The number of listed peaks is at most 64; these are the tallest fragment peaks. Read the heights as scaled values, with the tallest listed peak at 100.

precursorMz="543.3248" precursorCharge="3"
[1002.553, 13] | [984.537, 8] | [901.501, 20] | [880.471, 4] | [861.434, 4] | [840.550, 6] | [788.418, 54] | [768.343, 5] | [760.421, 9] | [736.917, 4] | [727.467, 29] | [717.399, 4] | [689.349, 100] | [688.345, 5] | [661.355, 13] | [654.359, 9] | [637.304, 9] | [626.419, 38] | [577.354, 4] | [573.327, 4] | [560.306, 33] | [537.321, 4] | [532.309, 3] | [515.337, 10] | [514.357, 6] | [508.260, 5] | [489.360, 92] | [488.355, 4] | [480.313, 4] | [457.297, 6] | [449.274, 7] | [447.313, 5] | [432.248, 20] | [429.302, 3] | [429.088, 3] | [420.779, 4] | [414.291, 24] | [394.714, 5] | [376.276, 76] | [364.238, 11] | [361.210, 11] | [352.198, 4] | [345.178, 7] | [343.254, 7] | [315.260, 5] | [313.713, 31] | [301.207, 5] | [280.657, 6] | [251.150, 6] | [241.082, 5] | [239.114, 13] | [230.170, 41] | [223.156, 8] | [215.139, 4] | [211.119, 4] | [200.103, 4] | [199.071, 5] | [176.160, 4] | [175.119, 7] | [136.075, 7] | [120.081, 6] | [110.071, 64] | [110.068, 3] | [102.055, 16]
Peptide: [+229.1629]-MAQEVLTHLK[+229.1629] 99%
Modifications: a TMT 6/10/11-plex tag on the N-terminus and a TMT 6/10/11-plex tag on K10 | Formula: C67[13C]8H128N16[15N]2O19S | Monoisotopic mass: 1626.9533 Da | Matched intensity: 78% | Bonds covered: 9 of 9 | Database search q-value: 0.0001 | Protein: Exportin-1 (Xpo1, Q80U96) | Measured neutral mass: 1626.953 Da | Residues the ladder does not order: none
Fragment matches: 102.055 -> immonium E; 110.071 -> immonium H; 200.103 -> int(AQ); 211.119 -> int(TH-CO); 215.139 -> int(LT); 223.156 -> int(HL-CO); 230.170 -> whole tag; 239.114 -> int(TH); 251.150 -> int(HL); 313.713 -> y3++; 352.198 -> int(LTH); 361.210 -> b1; 364.238 -> y4++; 376.276 -> y1; 420.779 -> y5++; 432.248 -> b2; 489.360 -> y2; 532.309 -> a3; 537.321 -> precursor-H2O+++; 560.306 -> b3; 626.419 -> y3; 661.355 -> a4; 689.349 -> b4; 727.467 -> y4; 760.421 -> a5; 788.418 -> b5; 840.550 -> y5; 901.501 -> b6; 984.537 -> b7-H2O; 1002.553 -> b7

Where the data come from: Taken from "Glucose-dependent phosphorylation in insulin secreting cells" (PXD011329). The sample was obtained from Rattus norvegicus. Recorded for this sample: strain: INS-1E; material: cell lysate; medium: Krebs-Ringer bicarbonate HEPES buffer; multiplexed conditions: high glucose 16.7 mM and low glucose 2.5 mM at 5, 30 and 60 min. The protease here was trypsin. The instrument used was LTQ Orbitrap Elite.